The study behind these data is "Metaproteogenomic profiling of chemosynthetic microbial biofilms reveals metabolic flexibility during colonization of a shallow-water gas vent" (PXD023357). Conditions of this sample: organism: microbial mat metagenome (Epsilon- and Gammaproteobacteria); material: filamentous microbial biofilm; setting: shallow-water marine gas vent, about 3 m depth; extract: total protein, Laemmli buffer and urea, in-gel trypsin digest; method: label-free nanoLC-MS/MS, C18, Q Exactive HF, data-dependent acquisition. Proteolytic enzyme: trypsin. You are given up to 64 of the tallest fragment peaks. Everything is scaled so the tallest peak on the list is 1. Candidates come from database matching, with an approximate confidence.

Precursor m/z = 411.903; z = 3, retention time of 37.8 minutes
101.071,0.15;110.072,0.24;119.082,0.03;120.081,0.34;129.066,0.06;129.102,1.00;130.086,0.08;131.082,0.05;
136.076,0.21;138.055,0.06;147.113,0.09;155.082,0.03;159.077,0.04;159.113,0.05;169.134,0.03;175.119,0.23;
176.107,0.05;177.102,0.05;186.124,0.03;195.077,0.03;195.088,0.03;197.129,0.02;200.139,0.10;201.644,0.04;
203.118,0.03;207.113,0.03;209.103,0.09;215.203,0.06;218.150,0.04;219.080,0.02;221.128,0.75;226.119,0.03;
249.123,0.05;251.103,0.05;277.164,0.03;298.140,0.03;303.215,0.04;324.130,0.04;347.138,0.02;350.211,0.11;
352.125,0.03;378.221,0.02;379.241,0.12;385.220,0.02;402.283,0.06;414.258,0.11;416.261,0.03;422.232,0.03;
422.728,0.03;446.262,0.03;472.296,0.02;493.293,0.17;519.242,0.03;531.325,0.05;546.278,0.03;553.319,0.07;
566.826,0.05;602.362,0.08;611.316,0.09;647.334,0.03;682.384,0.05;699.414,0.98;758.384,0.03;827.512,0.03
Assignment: TFSAKPAEVKR (99%)
Chemical formula: C55H92N16O16 | Theoretical neutral mass: 1232.6877 Da | Bond coverage: 9 of 10 | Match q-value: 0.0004
Fragment ions: 120.081 (F immonium), 131.082 (internal SA-CO), 159.077 (internal SA), 175.119 (y1), 200.139 (internal AK), 201.644 (y3 2+), 221.128 (a2), 249.123 (b2), 298.140 (internal PAE), 303.215 (y2), 350.211 (y6 2+), 378.221 (y10 3+), 402.283 (y3), 414.258 (y7 2+), 493.293 (y9 2+), 531.325 (y4), 566.826 (y10 2+), 602.362 (y5), 682.384 (y6-NH3), 699.414 (y6), 827.512 (y7)